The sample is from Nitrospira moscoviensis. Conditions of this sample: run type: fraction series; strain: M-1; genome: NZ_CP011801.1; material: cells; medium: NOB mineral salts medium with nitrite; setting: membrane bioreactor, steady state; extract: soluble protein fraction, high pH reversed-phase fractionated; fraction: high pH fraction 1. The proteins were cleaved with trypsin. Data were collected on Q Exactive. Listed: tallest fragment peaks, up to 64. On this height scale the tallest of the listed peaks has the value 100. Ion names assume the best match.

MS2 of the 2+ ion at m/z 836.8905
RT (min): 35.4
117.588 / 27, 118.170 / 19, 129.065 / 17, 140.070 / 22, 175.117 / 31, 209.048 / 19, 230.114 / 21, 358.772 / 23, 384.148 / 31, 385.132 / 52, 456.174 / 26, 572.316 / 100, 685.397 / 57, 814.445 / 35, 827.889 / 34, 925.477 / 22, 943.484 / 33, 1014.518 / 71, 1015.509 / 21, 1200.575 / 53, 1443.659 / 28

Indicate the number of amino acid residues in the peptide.
16 residues in total.

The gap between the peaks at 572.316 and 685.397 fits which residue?
That is a gap of 113.081, so it matches leucine or isoleucine (L/I) (residue mass 113.084).

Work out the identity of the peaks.
129.065  int AG
175.117  y1
230.114  b2
384.148  b4-H2O
385.132  b4-NH3
456.174  b5-NH3
572.316  y5
685.397  y6
814.445  y7
827.889  p-H2O 2+
925.477  y8-H2O
943.484  y8
1014.518  y9
1200.575  y11
1443.659  y14

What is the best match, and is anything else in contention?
{"QTGDAGEAEELPQATR": 0.99}

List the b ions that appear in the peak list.
b2.